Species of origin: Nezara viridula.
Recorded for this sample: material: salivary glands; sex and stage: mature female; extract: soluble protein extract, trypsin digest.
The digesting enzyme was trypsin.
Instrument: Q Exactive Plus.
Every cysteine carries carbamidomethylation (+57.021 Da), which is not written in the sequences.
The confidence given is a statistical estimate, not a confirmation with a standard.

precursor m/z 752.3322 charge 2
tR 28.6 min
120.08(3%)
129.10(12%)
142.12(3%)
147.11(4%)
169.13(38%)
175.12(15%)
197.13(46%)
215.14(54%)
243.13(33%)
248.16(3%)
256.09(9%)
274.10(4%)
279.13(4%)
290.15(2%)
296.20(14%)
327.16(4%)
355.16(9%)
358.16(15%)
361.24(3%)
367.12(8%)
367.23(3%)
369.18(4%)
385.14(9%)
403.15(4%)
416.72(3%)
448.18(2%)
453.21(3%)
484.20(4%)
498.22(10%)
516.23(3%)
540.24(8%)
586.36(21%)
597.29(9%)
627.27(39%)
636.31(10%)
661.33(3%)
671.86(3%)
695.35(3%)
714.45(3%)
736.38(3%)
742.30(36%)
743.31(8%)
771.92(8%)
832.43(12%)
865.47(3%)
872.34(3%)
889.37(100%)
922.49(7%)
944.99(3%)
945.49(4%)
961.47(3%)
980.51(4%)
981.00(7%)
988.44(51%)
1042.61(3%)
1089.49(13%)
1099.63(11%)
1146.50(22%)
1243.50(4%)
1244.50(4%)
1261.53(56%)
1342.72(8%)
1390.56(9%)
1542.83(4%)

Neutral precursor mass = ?
1502.650 Da = 2 × (m/z − 1.00728).

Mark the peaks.
F immonium 120.08
y1 175.12
a2 215.14
b2 243.13
int DGT-H2O 256.09
int DGT 274.10
y2 290.15
b3 358.16
int EDGT 403.15
y3 453.21
b5-H2O 498.22
b5 516.23
y4 540.24
b6-H2O 597.29
y5 627.27
y6 742.30
y7-NH3 872.34
y7 889.37
y8 988.44
y9 1089.49
y10 1146.50
y11-H2O 1243.50
y11-NH3 1244.50
y11 1261.53
y12 1390.56

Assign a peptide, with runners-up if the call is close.
LEDGTVFDSSYDR (prob. 0.99)

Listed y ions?
y1, y2, y3, y4, y5, y6, y7, y8, y9, y10, y11 and y12.